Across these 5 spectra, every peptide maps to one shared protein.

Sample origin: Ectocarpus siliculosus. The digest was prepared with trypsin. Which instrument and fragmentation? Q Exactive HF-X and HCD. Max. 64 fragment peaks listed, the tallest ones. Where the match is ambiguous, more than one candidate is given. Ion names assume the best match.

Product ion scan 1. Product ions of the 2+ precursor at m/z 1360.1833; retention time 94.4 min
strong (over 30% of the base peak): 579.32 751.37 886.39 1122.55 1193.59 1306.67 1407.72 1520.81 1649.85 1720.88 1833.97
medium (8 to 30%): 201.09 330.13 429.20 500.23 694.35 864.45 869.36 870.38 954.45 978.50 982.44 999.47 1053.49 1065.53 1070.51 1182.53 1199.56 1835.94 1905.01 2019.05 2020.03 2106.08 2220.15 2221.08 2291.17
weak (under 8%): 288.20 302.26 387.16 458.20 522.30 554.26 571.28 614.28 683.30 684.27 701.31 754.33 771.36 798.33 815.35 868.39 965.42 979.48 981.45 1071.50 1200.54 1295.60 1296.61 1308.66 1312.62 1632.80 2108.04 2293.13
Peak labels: y2 at 288.20, y4 at 522.30, y5 at 579.32, y6 at 694.35, y7 at 751.37, y8 at 864.45, y9 at 978.50, y10 at 1065.53, y11 at 1122.55, y12 at 1193.59, y13 at 1306.67, y14 at 1407.72, y15 at 1520.81, y16 at 1649.85, y17 at 1720.88, y18 at 1833.97, y19 at 1905.01, y20 at 2019.05, y21 at 2106.08, y23 at 2291.17, b2 at 201.09, b3 at 330.13, b4 at 429.20, b5 at 500.23, b6 at 614.28, b7 at 701.31, b8 at 815.35, b9 at 886.39, b10 at 999.47, b11 at 1070.51, b12 at 1199.56, y16-NH3 at 1632.80, b7-H2O at 683.30, b7-NH3 at 684.27, b8-NH3 at 798.33, b9-H2O at 868.39, b9-NH3 at 869.36, b10-NH3 at 982.44, b11-NH3 at 1053.49, b12-NH3 at 1182.53, b13-NH3 at 1295.60, internal ANSN at 387.16, b13-NH3+i at 1296.61
Top candidate: AEEVANSNALAEITLAGSNLGN[+0.9840]GSFLR (99%)

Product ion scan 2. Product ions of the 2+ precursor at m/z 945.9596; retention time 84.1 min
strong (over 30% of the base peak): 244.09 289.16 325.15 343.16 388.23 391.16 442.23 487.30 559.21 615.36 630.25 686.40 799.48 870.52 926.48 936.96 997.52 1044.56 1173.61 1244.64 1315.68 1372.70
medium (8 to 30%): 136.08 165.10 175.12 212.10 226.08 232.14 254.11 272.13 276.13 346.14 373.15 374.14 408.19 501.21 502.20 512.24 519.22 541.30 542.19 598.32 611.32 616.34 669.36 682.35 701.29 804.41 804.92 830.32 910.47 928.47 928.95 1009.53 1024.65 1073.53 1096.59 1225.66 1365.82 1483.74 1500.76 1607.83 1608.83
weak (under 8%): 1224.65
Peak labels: y1 at 175.12, y2 at 232.14, y3 at 289.16, y4 at 388.23, y5 at 487.30, y6 at 615.36, y7 at 686.40, y8 at 799.48, y9 at 870.52, y10 at 1044.56, y11 at 1173.61, y12 at 1244.64, y13 at 1315.68, y14 at 1372.70, y15 at 1500.76, b2 at 244.09, b3 at 391.16, b4 at 519.22, y15-NH3 at 1483.74, b2-H2O at 226.08, b3-H2O at 373.15, b3-NH3 at 374.14, b4-H2O at 501.21, b4-NH3 at 502.20, b5-NH3 at 559.21, b6-NH3 at 630.25, b7-NH3 at 701.29, precursor-H2O²⁺ at 936.96, internal FQ at 276.13
Top candidate: QDFQGAAEC[+71.0371]ALAQVVGGR (90%)

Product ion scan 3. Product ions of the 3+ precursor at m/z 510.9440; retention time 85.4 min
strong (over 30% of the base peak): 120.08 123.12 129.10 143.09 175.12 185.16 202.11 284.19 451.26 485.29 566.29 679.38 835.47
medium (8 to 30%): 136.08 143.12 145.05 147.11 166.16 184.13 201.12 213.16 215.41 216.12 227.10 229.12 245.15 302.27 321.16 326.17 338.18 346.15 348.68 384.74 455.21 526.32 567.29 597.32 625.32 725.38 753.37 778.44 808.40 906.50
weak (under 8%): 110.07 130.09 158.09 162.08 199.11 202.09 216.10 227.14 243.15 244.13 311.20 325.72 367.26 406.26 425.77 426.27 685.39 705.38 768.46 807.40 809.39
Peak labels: y1 at 175.12, y2 at 338.18, y3 at 451.26, y4 at 566.29, y5 at 679.38, y6 at 778.44, y7 at 835.47, y8 at 906.50, b2 at 227.10, b3 at 326.17, b4 at 455.21, b6 at 625.32, b8 at 753.37, y1-NH3 at 158.09, y2-NH3 at 321.16, a2 at 199.11, a6 at 597.32, a8 at 725.38, imm Y at 136.08
Top candidate: PEVEGIAGVLDLYR (99%)

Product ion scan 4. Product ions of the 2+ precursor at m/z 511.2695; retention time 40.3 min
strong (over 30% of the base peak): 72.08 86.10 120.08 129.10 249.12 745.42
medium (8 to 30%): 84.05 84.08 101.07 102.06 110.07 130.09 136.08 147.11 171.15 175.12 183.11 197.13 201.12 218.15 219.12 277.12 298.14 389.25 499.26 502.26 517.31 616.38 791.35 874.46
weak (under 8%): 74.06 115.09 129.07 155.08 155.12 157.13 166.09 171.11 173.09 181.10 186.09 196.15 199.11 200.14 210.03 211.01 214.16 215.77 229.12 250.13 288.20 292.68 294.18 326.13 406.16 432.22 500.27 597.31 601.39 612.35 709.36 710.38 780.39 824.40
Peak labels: y1 at 175.12, y2 at 288.20, y3 at 389.25, y4 at 517.31, y5 at 616.38, y6 at 745.42, y7 at 874.46, b2 at 277.12, b3 at 406.16, a2 at 249.12, precursor-H2O²⁺ at 502.26, internal EV-CO at 201.12, internal EV at 229.12, imm V at 72.08, imm T at 74.06, imm E-H2O at 84.05, imm L/I at 86.10, imm Q at 101.07, imm E at 102.06, imm F at 120.08
Top candidate: FEEVQTLR (99%)

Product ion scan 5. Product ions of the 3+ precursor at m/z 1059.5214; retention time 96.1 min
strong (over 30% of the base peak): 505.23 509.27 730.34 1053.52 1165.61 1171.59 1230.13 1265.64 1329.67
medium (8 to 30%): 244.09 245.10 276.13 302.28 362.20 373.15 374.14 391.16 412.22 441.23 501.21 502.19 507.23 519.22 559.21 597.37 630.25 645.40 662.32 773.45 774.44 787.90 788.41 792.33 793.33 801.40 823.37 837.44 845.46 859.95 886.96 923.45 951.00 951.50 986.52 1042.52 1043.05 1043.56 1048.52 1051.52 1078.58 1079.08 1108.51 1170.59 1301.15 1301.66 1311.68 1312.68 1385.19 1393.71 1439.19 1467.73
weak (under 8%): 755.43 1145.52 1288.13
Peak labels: y4 at 362.20, y7 at 645.40, y8 at 774.44, y15²⁺ at 787.90, y16²⁺ at 837.44, y17²⁺ at 886.96, y18²⁺ at 951.00, y19²⁺ at 986.52, y20²⁺ at 1043.05, y21²⁺ at 1078.58, y22²⁺ at 1165.61, y23²⁺ at 1230.13, y24²⁺ at 1265.64, y25²⁺ at 1301.15, y26²⁺ at 1329.67, y27²⁺ at 1393.71, b2 at 244.09, b3 at 391.16, b4 at 519.22, y10-H2O at 1043.56, y11-H2O at 1171.59, y27-NH3²⁺ at 1385.19, b3-H2O at 373.15, b3-NH3 at 374.14, b4-H2O at 501.21, b4-NH3 at 502.19, b5-NH3 at 559.21, b6-NH3 at 630.25, precursor-H2O³⁺ at 1053.52, internal FQ at 276.13, y15²⁺+i at 788.41, y18²⁺+i at 951.50, y21²⁺+i at 1079.08, y25²⁺+i at 1301.66
Top candidate: QDFQGAAEC[+71.0371]ALAQVVGGRDQTWEGLLSGAK (90%)

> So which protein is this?
N/a (Copine, D7FXN0).

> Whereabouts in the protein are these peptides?
FEEVQTLR (81-88), QDFQGAAECALAQVVGGR (111-128), QDFQGAAECALAQVVGGRDQTWEGLLSGAK (111-140), AEEVANSNALAEITLAGSNLGNGSFLR (153-179), PEVEGIAGVLDLYR (376-389).

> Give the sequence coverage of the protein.
Of the 630 residues in the protein, the peptides cover 79, or 13%.